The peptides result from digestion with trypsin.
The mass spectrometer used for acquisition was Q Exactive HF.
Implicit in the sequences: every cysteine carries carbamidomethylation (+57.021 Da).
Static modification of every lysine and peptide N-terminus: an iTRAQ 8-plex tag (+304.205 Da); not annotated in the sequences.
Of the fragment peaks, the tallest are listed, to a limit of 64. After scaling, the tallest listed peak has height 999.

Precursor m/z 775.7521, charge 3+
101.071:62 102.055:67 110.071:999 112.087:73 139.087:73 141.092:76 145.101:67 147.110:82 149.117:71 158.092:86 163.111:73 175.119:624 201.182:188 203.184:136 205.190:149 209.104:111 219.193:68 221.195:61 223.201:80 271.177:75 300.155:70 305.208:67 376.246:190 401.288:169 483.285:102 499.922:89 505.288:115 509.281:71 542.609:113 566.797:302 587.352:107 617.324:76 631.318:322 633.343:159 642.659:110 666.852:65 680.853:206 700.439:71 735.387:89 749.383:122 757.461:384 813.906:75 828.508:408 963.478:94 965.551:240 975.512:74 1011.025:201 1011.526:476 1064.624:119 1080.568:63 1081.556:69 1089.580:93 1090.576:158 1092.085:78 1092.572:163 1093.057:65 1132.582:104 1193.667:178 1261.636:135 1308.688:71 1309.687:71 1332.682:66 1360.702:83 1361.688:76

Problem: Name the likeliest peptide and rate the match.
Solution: AEQLRDDEVHAGLGELLR, near certain

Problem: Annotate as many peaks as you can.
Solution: 101.071 (imm. Q), 102.055 (imm. E), 110.071 (imm. H), 112.087 (imm. R-NH3), 158.092 (y1-NH3), 175.119 (y1), 209.104 (HA internal), 271.177 (y2-NH3), 300.155 (LGE internal), 376.246 (b1), 401.288 (y3), 483.285 (y9++), 505.288 (b2), 509.281 (b6++), 566.797 (b7++), 587.352 (y5), 631.318 (b8++), 633.343 (b3), 680.853 (b9++), 700.439 (y6), 749.383 (b10++), 757.461 (y7), 828.508 (y8), 965.551 (y9), 975.512 (y17++), 1011.025 (b16-NH3++), 1011.526 (b16-NH3++ iso1), 1064.624 (y10), 1132.582 (b7), 1193.667 (y11), 1261.636 (b8), 1308.688 (y12), 1309.687 (y12 iso1), 1360.702 (b9)

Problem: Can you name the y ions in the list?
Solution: y1, y3, y5, y6, y7, y8, y9, y10, y11, y12 and y17.

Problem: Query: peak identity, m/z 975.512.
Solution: The ion observed at m/z 975.512 is y17++. It represents the last 17 residues (EQLRDDEVHAGLGELLR), charge 2+.

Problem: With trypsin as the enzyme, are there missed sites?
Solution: Missed cleavage count: 1; located after R5.

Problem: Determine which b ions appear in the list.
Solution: b1, b2, b3, b6, b7, b8, b9 and b10.